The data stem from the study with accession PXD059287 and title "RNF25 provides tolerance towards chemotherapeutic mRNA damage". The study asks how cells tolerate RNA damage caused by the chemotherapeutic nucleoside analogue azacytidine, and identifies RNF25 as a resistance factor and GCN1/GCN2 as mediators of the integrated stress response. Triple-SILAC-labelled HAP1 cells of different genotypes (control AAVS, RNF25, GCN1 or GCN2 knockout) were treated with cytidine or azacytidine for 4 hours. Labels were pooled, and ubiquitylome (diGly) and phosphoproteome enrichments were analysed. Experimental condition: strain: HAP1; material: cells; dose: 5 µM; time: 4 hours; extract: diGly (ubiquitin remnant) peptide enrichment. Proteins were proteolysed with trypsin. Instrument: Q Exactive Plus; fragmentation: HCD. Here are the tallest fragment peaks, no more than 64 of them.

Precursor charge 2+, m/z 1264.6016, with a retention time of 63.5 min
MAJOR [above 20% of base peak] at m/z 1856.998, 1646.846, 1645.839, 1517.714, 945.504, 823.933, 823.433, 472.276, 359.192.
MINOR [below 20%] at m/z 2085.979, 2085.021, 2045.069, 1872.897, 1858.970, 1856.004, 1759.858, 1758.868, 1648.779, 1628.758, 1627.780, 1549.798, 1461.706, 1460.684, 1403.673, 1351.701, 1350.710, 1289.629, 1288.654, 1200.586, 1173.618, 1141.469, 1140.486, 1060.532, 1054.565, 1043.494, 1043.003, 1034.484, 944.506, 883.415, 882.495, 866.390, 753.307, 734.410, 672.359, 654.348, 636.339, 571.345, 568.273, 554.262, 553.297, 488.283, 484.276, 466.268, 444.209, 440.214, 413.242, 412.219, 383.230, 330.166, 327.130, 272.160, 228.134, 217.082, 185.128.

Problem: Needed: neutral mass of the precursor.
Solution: Using (m/z − 1.00728) × 2, the mass is 2527.189 Da.

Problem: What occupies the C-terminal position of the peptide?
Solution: R (arginine).

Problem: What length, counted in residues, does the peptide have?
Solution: The peptide is 23 residues long.

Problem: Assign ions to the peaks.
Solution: 945.504 -> y8 | 1517.714 -> y14 | 472.276 -> y4 | 359.192 -> y3 | 1628.758 -> y15-NH3 | 327.130 -> int(NPD) | 571.345 -> y5 | 1060.532 -> y9 | 1043.003 -> y19(2+) | 1759.858 -> y16+i | 1460.684 -> y13 | 1288.654 -> y11 | 440.214 -> int(DLNP) | 1758.868 -> y16 | 883.415 -> b8 | 444.209 -> b4 | 1173.618 -> y10 | 272.160 -> y2 | 866.390 -> b8-NH3 | 568.273 -> int(PDNLQ) | 753.307 -> b7-NH3 | 330.166 -> b3 | 217.082 -> b2 | 228.134 -> int(LN) | 734.410 -> y6 | 185.128 -> y1 | 1034.484 -> y19-NH3(2+) | 1872.897 -> y17 | 1403.673 -> y12

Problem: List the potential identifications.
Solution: TDLNPDNLQGGDDLDPNYVLSSR[Label:13C(6)15N(4)] (almost certain, 99%)

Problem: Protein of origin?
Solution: Creatine kinase B-type (CKB, P12277), residues 108 to 130.